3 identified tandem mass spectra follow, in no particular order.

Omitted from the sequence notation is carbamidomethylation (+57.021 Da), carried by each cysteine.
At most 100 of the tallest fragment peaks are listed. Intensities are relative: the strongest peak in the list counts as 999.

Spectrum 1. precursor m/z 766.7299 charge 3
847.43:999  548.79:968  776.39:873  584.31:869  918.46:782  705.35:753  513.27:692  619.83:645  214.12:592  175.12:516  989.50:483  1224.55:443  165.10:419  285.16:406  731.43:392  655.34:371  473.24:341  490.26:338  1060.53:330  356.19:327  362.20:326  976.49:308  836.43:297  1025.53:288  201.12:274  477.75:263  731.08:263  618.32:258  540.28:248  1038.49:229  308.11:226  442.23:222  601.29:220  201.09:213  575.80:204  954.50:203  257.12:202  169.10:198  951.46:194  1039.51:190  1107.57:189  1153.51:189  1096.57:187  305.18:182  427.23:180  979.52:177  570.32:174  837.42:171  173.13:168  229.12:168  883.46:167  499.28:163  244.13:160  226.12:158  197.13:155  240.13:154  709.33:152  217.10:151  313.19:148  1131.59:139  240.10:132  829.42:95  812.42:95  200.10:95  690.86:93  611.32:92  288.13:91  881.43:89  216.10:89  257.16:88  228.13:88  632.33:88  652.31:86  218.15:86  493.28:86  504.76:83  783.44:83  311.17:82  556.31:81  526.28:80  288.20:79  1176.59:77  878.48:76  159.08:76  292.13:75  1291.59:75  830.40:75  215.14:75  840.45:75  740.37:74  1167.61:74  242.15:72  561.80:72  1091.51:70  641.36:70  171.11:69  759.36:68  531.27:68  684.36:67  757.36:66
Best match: DKLAQQQAAAAAAAAAAASQQGSAK
P(correct): 0.99
Also possible: none in contention
Bonds covered: 20 of 24; Precursor neutral mass: 2297.168 Da
Assigned peaks: 159.08 = internal AS; 200.10 = internal AQ; 201.12 = y2-NH3; 214.12 = internal AAA; 216.10 = internal SQ; 218.15 = y2; 226.12 = b2-H2O; 244.13 = b2; 257.12 = internal QQ; 285.16 = internal AAAA; 305.18 = y3; 313.19 = internal LAQ; 362.20 = y4; 442.23 = b8^2+; 473.24 = y5-NH3; 477.75 = b9^2+; 490.26 = y5; 504.76 = b10-NH3^2+; 513.27 = b10^2+; 540.28 = b11-NH3^2+; 548.79 = b11^2+; 556.31 = b5; 575.80 = b12-NH3^2+; 584.31 = b12^2+; 601.29 = y6-NH3; 611.32 = b13-NH3^2+; 618.32 = y6; 619.83 = b13^2+; 655.34 = b14^2+; 684.36 = b6; 690.86 = b15^2+; 705.35 = y7; 759.36 = y8-NH3; 776.39 = y8; 812.42 = b7; 829.42 = y9-H2O; 830.40 = y9-NH3; 847.43 = y9; 883.46 = b8; 918.46 = y10; 954.50 = b9; 989.50 = y11; 1025.53 = b10; 1060.53 = y12; 1096.57 = b11; 1131.59 = y13; 1167.61 = b12

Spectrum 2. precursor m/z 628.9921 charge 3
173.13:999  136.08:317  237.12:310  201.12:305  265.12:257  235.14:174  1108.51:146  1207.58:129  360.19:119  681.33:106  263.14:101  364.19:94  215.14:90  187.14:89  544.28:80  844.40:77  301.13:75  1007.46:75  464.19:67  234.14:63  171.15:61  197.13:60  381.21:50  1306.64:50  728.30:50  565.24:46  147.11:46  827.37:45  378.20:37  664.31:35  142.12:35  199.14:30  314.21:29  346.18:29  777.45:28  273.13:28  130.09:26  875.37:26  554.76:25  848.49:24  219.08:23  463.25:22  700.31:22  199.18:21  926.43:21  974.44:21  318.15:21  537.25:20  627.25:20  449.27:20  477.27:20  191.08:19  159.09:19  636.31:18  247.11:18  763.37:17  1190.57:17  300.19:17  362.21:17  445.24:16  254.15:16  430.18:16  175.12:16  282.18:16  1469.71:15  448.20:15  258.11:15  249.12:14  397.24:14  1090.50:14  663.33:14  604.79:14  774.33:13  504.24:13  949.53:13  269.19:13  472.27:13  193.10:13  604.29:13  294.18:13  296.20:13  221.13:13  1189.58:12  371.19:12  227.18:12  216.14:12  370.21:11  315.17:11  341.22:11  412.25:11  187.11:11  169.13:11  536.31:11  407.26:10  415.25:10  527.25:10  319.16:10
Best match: SIITYVVTYYHYFSK selected as M+1
P(correct): 0.90
Also possible: none in contention
Bonds covered: 13 of 14; Precursor neutral mass: 1883.954 Da (M+1 peak)
Assigned peaks: 130.09 = y1-NH3; 136.08 = Imm-Y; 147.11 = y1; 171.15 = internal VV-CO; 173.13 = a2; 187.14 = internal IT-CO; 197.13 = internal IT-H2O; 199.14 = internal VV; 199.18 = internal II-CO; 201.12 = b2; 215.14 = internal IT; 227.18 = internal II; 234.14 = y2; 235.14 = internal YV-CO; 237.12 = internal TY-CO; 247.11 = internal TY-H2O; 263.14 = internal YV; 265.12 = internal TY; 273.13 = internal YH-CO; 282.18 = internal VVT-H2O; 296.20 = b3-H2O; 300.19 = internal VVT; 301.13 = internal YH; 314.21 = b3; 360.19 = internal ITY-H2O; 362.21 = internal YVV; 364.19 = y3-NH3; 378.20 = internal ITY; 381.21 = y3; 397.24 = b4-H2O; 415.25 = b4; 448.20 = internal HYF; 463.25 = internal TYVV; 464.19 = internal YYH; 477.27 = internal ITYV; 504.24 = y7^2+; 527.25 = y4-NH3; 544.28 = y4; 554.76 = y8^2+; 565.24 = internal TYYH; 604.29 = y9^2+; 604.79 = y9^2+ M+1; 627.25 = internal YYHY; 663.33 = y5-H2O; 664.31 = y5-NH3; 681.33 = y5; 827.37 = y6-NH3; 844.40 = y6; 1007.46 = y7; 1090.50 = y8-H2O; 1108.51 = y8; 1207.58 = y9; 1306.64 = y10; 1469.71 = y11

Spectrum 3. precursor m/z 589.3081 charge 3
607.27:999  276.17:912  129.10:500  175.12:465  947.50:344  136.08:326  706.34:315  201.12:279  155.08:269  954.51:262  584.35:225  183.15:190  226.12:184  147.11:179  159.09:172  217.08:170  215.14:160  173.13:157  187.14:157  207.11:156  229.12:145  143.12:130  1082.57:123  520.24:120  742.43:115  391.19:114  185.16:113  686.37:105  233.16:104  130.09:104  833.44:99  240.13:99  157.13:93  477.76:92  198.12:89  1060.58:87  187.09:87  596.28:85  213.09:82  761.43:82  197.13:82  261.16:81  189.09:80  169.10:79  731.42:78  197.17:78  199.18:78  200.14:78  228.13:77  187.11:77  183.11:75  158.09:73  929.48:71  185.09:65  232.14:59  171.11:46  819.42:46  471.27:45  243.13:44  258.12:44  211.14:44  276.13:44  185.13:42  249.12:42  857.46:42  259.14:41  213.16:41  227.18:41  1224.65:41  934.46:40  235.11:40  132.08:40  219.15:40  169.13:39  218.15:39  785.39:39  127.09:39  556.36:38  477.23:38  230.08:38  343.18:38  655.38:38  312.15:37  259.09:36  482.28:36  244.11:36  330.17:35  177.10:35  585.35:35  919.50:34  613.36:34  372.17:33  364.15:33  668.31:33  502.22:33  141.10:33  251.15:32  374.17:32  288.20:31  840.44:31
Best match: KVGWIFTDLVSEDTR
P(correct): 0.99
Also possible: none in contention
Bonds covered: 10 of 14; Precursor neutral mass: 1764.902 Da
Assigned peaks: 158.09 = y1-NH3; 159.09 = Imm-W; 175.12 = y1; 211.14 = b2-NH3; 259.14 = y2-NH3; 276.17 = y2; 312.15 = internal TDL-H2O; 330.17 = internal TDL; 343.18 = internal VGW; 364.15 = internal FTD; 374.17 = y3-NH3; 391.19 = y3; 471.27 = b4; 477.23 = internal IFTD; 520.24 = y4; 556.36 = a5; 584.35 = b5; 607.27 = y5; 706.34 = y6; 731.42 = b6; 819.42 = y7; 919.50 = a8; 929.48 = b8-H2O; 947.50 = b8; 1060.58 = b9

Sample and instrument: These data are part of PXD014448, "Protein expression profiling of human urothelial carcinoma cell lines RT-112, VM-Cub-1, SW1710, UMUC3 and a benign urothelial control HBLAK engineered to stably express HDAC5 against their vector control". The sample comes from Homo sapiens. Sample details: strain: SW1710; material: cultured cells; genotype: empty vector control; health: urothelial carcinoma; medium: DMEM GlutaMAX with 10% fetal calf serum. Protease for the digest: trypsin. Acquired on Q Exactive with HCD.